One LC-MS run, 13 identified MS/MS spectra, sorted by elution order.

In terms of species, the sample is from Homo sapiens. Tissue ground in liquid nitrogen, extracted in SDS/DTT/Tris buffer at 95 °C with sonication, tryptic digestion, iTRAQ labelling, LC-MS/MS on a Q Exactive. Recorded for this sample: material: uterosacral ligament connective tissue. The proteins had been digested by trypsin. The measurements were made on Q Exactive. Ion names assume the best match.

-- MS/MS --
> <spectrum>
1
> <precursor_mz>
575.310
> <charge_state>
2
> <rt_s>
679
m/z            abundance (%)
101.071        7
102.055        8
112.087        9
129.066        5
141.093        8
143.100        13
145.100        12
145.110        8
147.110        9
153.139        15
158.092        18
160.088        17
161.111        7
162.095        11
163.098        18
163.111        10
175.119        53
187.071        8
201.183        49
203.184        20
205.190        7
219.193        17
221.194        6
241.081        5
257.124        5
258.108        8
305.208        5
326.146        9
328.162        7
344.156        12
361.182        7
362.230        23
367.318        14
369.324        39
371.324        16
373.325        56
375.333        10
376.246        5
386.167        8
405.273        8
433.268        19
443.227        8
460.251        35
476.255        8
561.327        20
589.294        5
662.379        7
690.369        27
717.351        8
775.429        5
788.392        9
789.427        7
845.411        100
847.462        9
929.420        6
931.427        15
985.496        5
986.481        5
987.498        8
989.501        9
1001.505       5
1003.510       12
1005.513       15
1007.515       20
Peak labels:
175.12,y1 +R
361.18,y3 +GE
460.25,y4 +V
589.29,y5 +E
717.35,y6 +Q
788.39,y7 +A
362.23,b1 +(+304.21)-G
433.27,b2 +A
561.33,b3 +Q
690.37,b4 +E
789.43,b5 +V
158.09,y1-NH3
344.16,y3-NH3
443.23,y4-NH3
405.27,a2
662.38,a4
101.07,imm Q
102.06,imm E
112.09,imm R-NH3
First choice: (+304.21)-GAQEVGER - 99%
Explained intensity: 31%; Organism: Homo sapiens; Neutral mass: 1148.605 Da

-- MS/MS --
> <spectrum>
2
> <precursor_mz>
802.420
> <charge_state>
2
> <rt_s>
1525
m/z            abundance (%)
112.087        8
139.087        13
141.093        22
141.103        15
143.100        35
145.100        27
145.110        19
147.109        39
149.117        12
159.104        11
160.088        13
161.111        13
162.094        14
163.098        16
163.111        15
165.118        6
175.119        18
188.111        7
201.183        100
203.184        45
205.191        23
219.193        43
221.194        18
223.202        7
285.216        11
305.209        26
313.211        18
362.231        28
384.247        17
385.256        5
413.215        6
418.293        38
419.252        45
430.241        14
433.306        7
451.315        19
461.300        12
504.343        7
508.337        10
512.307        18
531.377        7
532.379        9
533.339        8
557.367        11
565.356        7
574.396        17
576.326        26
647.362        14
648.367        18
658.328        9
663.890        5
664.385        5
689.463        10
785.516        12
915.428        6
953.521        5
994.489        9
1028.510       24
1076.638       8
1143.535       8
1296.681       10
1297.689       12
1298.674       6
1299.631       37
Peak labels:
175.12,y1 +R
430.24,y4 +PAS
658.33,y6 +NN
915.43,y8 +QE
1028.51,y9 +L
1143.54,y10 +D
362.23,b1 +(+304.21)-G
461.30,b2 +V
576.33,b3 +D
413.22,y4-NH3
433.31,a2
112.09,imm R-NH3
First choice: (+304.21)-GVDLQENNPASR - 90%
Explained intensity: 15%; Organism: Homo sapiens; Neutral mass: 1602.825 Da

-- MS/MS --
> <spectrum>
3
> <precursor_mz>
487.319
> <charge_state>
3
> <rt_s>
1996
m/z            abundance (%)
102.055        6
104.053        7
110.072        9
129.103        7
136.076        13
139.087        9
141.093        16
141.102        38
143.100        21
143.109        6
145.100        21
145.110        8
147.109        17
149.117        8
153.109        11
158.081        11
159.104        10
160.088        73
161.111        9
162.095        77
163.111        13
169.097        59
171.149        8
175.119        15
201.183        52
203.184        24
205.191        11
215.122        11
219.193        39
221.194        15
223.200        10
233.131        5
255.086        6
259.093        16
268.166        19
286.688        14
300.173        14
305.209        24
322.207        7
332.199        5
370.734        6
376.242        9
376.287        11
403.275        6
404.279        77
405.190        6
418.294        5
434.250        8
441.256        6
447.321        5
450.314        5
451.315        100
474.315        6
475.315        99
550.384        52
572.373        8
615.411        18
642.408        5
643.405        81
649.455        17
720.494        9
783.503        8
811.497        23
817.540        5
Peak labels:
451.32,y1 +K(+304.21)
550.38,y2 +V
649.46,y3 +V
720.49,y4 +A
817.54,y5 +P
404.28,b1 +(+304.21)-V
475.32,b2 +A
572.37,b3 +P
643.41,b4 +A
811.50,b6 +PA
376.29,a1
447.32,a2
615.41,a4
783.50,a6
268.17,internal PAV
305.21,cleaved tag
First choice: (+304.21)-VAPAPAVVK(+304.21) - 99%
Explained intensity: 42%; Organism: Homo sapiens; Neutral mass: 1458.935 Da

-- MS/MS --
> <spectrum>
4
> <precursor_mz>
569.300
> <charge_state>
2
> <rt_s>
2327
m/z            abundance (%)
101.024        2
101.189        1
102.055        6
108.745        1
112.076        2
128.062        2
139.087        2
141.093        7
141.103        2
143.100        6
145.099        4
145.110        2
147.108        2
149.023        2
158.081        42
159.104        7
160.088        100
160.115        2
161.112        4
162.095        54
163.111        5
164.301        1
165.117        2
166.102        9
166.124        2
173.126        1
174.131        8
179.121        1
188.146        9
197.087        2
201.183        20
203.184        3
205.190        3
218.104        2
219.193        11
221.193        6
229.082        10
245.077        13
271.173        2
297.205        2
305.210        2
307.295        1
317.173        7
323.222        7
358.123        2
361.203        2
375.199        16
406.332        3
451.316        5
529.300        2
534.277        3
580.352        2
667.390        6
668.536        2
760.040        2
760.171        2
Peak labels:
451.32,y1 +K(+304.21)
580.35,y2 +E
667.39,y3 +S
229.08,b2 +(+42.01)-AD
358.12,b3 +E
102.06,imm E
305.21,cleaved tag
First choice: (+42.01)-ADELSEK(+304.21) - 90%
Explained intensity: 8%; Organism: Homo sapiens; Neutral mass: 1136.585 Da

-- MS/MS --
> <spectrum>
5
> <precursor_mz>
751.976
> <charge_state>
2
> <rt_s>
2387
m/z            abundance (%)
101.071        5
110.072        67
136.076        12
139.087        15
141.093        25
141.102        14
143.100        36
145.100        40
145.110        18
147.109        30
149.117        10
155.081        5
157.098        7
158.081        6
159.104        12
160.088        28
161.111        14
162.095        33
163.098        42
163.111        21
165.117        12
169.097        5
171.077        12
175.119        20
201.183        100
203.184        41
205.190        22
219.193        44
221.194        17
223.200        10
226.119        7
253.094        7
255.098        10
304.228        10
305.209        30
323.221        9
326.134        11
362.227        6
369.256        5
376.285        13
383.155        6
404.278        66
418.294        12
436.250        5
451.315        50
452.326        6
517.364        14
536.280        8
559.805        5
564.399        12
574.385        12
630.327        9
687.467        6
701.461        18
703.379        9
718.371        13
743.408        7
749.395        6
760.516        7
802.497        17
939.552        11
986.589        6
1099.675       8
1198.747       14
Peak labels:
451.32,y1 +K(+304.21)
564.40,y2 +I
701.46,y3 +H
986.59,y6 +GID
1099.68,y7 +I
404.28,b1 +(+304.21)-V
517.36,b2 +I
574.39,b3 +G
687.47,b4 +I
802.50,b5 +D
939.55,b6 +H
376.29,a1
110.07,imm H
305.21,cleaved tag
First choice: (+304.21)-VIGIDHIK(+304.21) - 99%
Explained intensity: 28%; Organism: Homo sapiens; Neutral mass: 1501.937 Da

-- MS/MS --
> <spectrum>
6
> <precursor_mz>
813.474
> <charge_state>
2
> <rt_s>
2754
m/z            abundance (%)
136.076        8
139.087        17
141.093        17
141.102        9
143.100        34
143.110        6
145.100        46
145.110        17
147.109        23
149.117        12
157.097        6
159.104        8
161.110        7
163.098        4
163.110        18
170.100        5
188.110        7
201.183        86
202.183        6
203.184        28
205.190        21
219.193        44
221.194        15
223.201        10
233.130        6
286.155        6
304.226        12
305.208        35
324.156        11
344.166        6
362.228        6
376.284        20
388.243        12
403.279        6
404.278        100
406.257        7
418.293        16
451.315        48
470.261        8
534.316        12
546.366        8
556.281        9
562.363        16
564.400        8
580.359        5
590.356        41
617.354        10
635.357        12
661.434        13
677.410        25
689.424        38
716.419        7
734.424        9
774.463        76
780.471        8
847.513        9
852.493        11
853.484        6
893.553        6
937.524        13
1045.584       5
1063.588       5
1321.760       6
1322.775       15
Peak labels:
451.32,y1 +K(+304.21)
580.36,y2 +E
677.41,y3 +P
774.46,y4 +P
937.52,y5 +Y
404.28,b1 +(+304.21)-V
590.36,b2 +W
689.42,b3 +V
852.49,b4 +Y
376.28,a1
562.36,a2
661.43,a3
324.16,internal PPE
136.08,imm Y
305.21,cleaved tag
First choice: (+304.21)-VWVYPPEK(+304.21) - 99%
Explained intensity: 41%; Organism: Homo sapiens; Neutral mass: 1624.933 Da
Looks chimeric with: (+304.21)-TQTVLSELK(+304.21), 2+, precursor 814.00. Ions: b2 534.32, y2 564.40, y4 780.47, b5 847.51, y5 893.55, b7 1063.59

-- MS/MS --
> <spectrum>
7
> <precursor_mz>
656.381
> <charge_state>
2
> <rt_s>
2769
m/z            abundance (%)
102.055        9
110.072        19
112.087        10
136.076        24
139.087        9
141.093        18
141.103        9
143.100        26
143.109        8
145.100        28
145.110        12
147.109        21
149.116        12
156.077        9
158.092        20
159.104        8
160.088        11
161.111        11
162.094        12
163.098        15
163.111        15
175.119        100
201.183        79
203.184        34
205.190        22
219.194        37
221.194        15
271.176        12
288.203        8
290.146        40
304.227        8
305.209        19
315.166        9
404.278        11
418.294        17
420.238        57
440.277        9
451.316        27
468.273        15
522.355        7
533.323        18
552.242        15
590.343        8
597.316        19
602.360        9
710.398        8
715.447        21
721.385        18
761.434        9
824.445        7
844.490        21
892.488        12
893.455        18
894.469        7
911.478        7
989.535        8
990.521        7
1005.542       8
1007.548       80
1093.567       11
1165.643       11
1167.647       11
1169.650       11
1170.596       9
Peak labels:
175.12,y1 +R
288.20,y2 +I
602.36,y5 +NSL
715.45,y6 +I
844.49,y7 +E
468.27,b1 +(+304.21)-Y
597.32,b2 +E
710.40,b3 +I
824.45,b4 +N
911.48,b5 +S
158.09,y1-NH3
271.18,y2-NH3
440.28,a1
315.17,internal INS
102.06,imm E
112.09,imm R-NH3
136.08,imm Y
First choice: (+304.21)-YEINSLIR - 99%
Explained intensity: 26%; Organism: Homo sapiens; Neutral mass: 1310.747 Da

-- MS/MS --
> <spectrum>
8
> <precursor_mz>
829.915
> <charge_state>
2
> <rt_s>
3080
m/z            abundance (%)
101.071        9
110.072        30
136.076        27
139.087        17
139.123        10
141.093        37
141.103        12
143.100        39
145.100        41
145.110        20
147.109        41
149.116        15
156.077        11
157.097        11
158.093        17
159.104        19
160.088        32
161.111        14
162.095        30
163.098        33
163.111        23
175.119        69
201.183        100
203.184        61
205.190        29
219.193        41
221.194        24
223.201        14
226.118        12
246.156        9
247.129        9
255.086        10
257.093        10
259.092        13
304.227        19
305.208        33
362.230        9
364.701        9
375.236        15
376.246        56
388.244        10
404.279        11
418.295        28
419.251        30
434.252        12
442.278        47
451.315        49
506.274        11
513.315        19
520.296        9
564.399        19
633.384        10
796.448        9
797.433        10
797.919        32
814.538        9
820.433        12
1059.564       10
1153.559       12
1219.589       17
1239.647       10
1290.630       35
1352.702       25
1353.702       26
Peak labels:
175.12,y1 +R
246.16,y2 +A
506.27,y4 +LM(+15.99)
376.25,b1 +(+304.21)-A
820.43,b5
1153.56,b8 +FAD
158.09,y1-NH3
442.28,y4-CH4SO
1219.59,y11-CH4SO
797.92,parent-CH4SO²⁺
First choice: (+304.21)-AC(+57.02)GLNFADLM(+15.99)AR - 90%
Explained intensity: 19%; Organism: Homo sapiens; Neutral mass: 1657.815 Da

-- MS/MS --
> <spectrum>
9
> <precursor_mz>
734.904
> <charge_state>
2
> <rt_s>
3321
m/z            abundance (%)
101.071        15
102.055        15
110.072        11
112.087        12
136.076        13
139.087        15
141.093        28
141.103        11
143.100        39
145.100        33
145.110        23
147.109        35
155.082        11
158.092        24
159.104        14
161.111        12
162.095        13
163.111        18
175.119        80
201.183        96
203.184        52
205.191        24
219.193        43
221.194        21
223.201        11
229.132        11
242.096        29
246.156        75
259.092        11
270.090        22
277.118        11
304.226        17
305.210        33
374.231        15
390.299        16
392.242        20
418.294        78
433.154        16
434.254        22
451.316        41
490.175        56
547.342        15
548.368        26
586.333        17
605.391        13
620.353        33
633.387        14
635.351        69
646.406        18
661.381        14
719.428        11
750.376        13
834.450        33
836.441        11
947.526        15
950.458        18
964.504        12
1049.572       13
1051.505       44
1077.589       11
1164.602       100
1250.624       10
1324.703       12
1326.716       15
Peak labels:
175.12,y1 +R
246.16,y2 +A
635.35,y5 +LFE
750.38,y6 +D
950.46,y8 +AE
1051.51,y9 +T
418.29,b1 +(+304.21)-L
719.43,b4 +TAE
834.45,b5 +D
947.53,b6 +L
158.09,y1-NH3
229.13,y2-NH3
390.30,a1
102.06,imm E
112.09,imm R-NH3
First choice: (+304.21)-LTAEDLFEAR - 90%
Explained intensity: 31%; Organism: Homo sapiens; Neutral mass: 1467.793 Da

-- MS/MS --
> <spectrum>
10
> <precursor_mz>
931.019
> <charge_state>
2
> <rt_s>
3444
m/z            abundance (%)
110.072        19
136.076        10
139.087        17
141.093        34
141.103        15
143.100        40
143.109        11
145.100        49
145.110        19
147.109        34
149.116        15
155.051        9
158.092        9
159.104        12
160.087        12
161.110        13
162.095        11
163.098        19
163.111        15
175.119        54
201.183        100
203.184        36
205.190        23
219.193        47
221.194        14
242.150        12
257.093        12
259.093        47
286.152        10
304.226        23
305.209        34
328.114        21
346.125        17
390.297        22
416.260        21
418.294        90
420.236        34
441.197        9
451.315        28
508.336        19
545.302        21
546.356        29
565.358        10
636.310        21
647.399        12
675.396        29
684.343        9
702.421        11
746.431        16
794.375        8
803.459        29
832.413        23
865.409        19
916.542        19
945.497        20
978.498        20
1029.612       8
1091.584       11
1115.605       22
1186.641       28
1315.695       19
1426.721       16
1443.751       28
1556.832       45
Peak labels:
175.12,y1 +R
416.26,y3 +LQ
545.30,y4 +E
832.41,y7 +SAE
945.50,y8 +L
1115.61,y10 +GI
1186.64,y11 +A
1315.70,y12 +E
1443.75,y13 +Q
418.29,b1 +(+304.21)-L
546.36,b2 +Q
675.40,b3 +E
746.43,b4 +A
803.46,b5 +G
916.54,b6 +I
1029.61,b7 +L
158.09,y1-NH3
286.15,y2-NH3
1426.72,y13-NH3
390.30,a1
647.40,a3
242.15,internal AGI
First choice: (+304.21)-LQEAGILSAEELQR - 99%
Explained intensity: 36%; Organism: Homo sapiens; Neutral mass: 1860.023 Da

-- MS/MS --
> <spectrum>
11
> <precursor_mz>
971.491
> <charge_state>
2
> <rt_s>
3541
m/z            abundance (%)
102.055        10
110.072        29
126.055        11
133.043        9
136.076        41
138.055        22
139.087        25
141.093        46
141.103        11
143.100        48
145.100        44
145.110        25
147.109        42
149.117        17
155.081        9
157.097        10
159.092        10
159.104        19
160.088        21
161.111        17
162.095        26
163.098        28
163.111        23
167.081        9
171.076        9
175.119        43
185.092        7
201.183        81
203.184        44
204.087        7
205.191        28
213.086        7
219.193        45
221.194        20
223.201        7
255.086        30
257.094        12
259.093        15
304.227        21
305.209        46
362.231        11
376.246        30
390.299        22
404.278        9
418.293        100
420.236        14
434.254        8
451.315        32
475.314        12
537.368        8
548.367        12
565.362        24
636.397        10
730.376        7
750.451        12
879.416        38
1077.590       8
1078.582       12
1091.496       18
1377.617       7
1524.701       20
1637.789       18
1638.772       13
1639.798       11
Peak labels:
175.12,y1 +R
879.42,y8
1091.50,y10 +PD
1377.62,y13 +ANT
1524.70,y14 +F
418.29,b1 +(+304.21)-I
565.36,b2 +F
636.40,b3 +A
750.45,b4 +N
390.30,a1
537.37,a2
133.04,imm C(cam)
First choice: (+304.21)-IFANTPDSGC(+57.02)VLGMR - 99%
Explained intensity: 22%; Organism: Homo sapiens; Neutral mass: 1940.967 Da

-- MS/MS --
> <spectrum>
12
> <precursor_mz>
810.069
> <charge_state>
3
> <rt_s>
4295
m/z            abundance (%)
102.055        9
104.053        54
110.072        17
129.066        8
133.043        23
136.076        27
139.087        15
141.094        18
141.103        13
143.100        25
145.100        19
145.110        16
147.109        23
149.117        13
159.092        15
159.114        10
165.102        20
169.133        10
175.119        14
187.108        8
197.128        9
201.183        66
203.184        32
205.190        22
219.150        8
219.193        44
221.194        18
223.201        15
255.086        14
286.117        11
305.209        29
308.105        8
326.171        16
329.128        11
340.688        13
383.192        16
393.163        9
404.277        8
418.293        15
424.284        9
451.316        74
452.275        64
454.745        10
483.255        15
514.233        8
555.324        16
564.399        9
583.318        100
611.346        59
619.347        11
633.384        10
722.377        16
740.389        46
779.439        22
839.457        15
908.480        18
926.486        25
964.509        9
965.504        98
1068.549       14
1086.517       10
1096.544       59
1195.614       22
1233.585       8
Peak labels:
451.32,y1 +K(+304.21)
611.35,y2 +C(+57.02)
740.39,y3 +E
839.46,y4 +V
926.49,y5 +S
1086.52,y6 +C(+57.02)
1233.59,y7 +F
452.28,b1 +(+304.21)-F
583.32,b2 +M
779.44,b4 +PV
908.48,b5 +E
965.50,b6 +G
1096.54,b7 +M
1195.61,b8 +V
722.38,y3-H2O
454.75,y5-H2O²⁺
424.28,a1
555.32,a2
1068.55,a7
169.13,internal PV-CO
187.11,internal SV
197.13,internal PV
308.11,internal FC(+57.02)
326.17,internal PVE
383.19,internal PVEG
514.23,internal PVEGM
102.06,imm E
104.05,imm M
133.04,imm C(cam)
305.21,cleaved tag
First choice: (+304.21)-FMPVEGMVFC(+57.02)SVEC(+57.02)K(+304.21) - 99%
Explained intensity: 60%; Organism: Homo sapiens; Neutral mass: 2427.185 Da

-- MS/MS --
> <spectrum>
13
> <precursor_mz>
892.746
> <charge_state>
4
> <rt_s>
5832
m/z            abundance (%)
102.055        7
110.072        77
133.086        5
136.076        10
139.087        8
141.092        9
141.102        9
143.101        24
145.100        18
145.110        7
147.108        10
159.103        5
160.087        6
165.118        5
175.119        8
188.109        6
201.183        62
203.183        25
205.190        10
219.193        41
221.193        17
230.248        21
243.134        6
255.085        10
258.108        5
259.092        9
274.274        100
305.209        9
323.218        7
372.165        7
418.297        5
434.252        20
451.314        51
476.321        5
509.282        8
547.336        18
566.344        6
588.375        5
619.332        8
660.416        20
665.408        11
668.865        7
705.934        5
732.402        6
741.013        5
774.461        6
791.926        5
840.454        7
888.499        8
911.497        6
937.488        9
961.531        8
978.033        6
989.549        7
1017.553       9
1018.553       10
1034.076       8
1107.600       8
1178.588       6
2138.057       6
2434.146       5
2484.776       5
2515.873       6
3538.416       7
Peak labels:
451.31,y1 +K(+304.21)
566.34,y2 +D
665.41,y3 +V
1034.08,y12²⁺
434.25,b1 +(+304.21)-E
547.34,b2 +L
660.42,b3 +I
774.46,b4 +N
888.50,b5 +N
1017.55,b6 +E
668.87,b9-H2O²⁺
989.55,a6
372.17,internal SHF
102.06,imm E
110.07,imm H
305.21,cleaved tag
1018.55,b6+i
First choice: (+304.21)-ELINNELSHFLEEIK(+304.21)EQEVVDK(+304.21) - 90%
Explained intensity: 33%; Organism: Homo sapiens; Neutral mass: 3566.955 Da